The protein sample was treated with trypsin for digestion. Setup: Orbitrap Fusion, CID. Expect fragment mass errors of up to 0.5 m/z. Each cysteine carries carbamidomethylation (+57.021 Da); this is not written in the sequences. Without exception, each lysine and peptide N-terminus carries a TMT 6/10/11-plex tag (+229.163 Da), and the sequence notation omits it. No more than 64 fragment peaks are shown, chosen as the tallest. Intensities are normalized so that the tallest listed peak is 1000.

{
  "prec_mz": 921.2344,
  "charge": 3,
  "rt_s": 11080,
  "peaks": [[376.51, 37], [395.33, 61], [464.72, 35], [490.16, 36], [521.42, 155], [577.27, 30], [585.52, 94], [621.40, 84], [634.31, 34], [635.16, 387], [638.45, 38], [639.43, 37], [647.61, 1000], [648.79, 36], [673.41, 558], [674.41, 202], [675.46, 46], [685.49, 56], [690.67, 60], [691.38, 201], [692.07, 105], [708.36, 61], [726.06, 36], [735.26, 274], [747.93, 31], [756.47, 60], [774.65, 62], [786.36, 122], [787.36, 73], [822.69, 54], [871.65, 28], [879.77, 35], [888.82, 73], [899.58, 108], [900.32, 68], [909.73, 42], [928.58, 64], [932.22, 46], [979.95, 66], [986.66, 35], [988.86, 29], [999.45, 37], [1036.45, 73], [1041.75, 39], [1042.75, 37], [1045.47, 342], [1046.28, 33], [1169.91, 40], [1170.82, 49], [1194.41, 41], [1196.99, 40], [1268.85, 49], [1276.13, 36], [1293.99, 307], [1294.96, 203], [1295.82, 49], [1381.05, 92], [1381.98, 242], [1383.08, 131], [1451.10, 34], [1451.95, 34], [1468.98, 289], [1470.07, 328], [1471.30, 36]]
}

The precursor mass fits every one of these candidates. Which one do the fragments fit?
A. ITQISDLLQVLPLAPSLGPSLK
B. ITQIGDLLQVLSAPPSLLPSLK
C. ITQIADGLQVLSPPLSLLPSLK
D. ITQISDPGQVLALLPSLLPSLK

Option C: ITQIADGLQVLSPPLSLLPSLK. Tally of matched b and y ions: 3 for A, 8 for B, 20 for C and 14 for D.

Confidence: very strong
Peak annotations: 376.51 is y1, 521.42 is b8^2, 585.52 is b9^2, 635.16 is b10^2, 647.61 is y10^2, 673.41 is y4, 674.41 is y4+i, 685.49 is b4, 691.38 is y11^2 or b11^2, 735.26 is b12^2, 756.47 is b5, 786.36 is y5, 787.36 is y5+i, 871.65 is b6, 888.82 is b15^2, 899.58 is y6, 928.58 is b7, 932.22 is b16^2, 986.66 is y7, 988.86 is b17^2, 1041.75 is b8, 1045.47 is b18^2, 1169.91 is b9, 1196.99 is y9, 1268.85 is b10, 1293.99 is y10, 1294.96 is y10+i, 1381.05 is y11, 1381.98 is b11, 1383.08 is b11+i, 1468.98 is b12, 1470.07 is b12+i